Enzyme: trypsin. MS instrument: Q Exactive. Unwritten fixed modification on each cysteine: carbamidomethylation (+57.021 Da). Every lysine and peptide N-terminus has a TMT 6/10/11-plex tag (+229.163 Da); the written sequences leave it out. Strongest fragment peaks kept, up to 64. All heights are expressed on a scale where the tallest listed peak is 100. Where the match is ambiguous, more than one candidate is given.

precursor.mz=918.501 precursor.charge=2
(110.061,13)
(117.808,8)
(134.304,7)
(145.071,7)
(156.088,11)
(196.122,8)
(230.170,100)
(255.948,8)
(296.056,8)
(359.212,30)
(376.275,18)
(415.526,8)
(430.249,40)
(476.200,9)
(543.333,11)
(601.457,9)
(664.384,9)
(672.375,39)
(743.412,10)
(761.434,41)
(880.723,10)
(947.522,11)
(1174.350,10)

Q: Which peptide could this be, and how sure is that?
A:
1) EAIEAFNAPNSSK, 99%

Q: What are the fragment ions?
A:
mz,ion
230.17,cleaved tag
359.21,b1
376.28,y1
430.25,b2
543.33,b3
664.38,y4
672.38,b4
743.41,b5
761.43,y5